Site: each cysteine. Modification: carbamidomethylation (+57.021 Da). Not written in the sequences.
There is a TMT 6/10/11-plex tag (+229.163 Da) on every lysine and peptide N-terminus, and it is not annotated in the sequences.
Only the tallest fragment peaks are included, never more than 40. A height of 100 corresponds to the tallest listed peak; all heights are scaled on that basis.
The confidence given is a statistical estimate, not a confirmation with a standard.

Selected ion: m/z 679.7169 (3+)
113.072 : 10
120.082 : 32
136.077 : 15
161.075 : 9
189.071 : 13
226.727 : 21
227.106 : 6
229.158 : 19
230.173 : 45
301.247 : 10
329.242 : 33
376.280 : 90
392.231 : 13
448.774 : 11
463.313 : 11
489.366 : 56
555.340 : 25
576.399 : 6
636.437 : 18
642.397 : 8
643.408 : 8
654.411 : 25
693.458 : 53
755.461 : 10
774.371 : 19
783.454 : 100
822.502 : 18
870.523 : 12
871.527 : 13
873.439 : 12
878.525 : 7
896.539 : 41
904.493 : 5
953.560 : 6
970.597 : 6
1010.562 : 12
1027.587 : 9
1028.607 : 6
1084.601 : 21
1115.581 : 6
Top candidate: VPEVELMGMEGFIK (confidence 99%)
Molecular formula: C87[13C]8H155N17[15N]2O25S2; Calculated mass: 2036.1092 Da; Mass error: +9.6 ppm; Explained intensity: 76%; Bonds covered: 12 of 13; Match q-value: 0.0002; From protein: Ferredoxin-thioredoxin reductase subunit A2, chloroplastic (FTRA2, Q8LBP6); Neutral mass: 2036.129 Da
Labelled peaks:
imm. F	120.082
MG-CO internal	161.075
MG internal	189.071
PE internal	227.106
whole tag	230.173
a_1	301.247
b_1	329.242
y_1	376.280
y_2	489.366
b_3	555.340
y_3	636.437
b_4	654.411
y_4	693.458
a_5	755.461
b_5	783.454
y_5	822.502
b_6-H2O	878.525
b_6	896.539
y_7	1010.562
b_7	1027.587
b_7 iso1	1028.607
b_8	1084.601

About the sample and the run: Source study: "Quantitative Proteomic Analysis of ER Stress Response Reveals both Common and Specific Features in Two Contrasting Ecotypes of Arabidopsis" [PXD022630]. The sample was sourced from Arabidopsis thaliana. Recorded for this sample: material: whole seedlings. The peptides come from proteins digested with trypsin. Fragmentation: HCD; instrument: Q Exactive.